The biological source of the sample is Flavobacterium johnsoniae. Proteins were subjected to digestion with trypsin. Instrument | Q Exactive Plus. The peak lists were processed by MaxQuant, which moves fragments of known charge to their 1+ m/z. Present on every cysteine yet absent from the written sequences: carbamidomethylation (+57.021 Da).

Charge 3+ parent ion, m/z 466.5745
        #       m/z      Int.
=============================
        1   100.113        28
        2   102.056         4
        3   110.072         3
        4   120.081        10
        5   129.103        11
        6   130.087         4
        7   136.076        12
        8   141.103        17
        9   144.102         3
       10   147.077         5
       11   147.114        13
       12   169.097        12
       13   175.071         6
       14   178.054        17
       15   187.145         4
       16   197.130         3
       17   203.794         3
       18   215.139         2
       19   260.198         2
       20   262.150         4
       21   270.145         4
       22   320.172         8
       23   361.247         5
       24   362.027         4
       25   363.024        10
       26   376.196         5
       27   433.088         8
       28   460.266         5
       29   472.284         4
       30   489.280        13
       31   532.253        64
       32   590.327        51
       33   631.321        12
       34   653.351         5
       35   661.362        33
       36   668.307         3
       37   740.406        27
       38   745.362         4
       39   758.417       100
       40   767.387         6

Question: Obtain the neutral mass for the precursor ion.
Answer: 1396.702 Da. Working: subtract the proton mass 1.00728 from the m/z, then multiply by 3.

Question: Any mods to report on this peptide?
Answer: No reportable modification.

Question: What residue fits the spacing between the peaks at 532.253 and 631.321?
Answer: Measured gap 99.068 versus residue mass 99.068: a match to valine (V).

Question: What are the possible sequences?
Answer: RYPDVNYETIK, 99%

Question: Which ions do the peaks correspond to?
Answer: b4 (532.253) | y1 (147.114) | b5 (631.321) | Imm-Y (136.076) | y1-H2O (129.103) | b2 (320.172) | y6 (767.387) | y5 (653.351) | y3 (361.247) | y4-H2O (472.284) | b6 (745.362) | Imm-E (102.056) | y1-NH3 (130.087) | y2 (260.198)

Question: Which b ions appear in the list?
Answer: b2, b4, b5 and b6.

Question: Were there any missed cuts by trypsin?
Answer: missed=1; after R1.

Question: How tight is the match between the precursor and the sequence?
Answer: m/z (calc) = 466.5735; error = +2.1 ppm.

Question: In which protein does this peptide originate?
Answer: adenosine deaminase (Fjoh_3493, A5FE69), residues 422 to 432.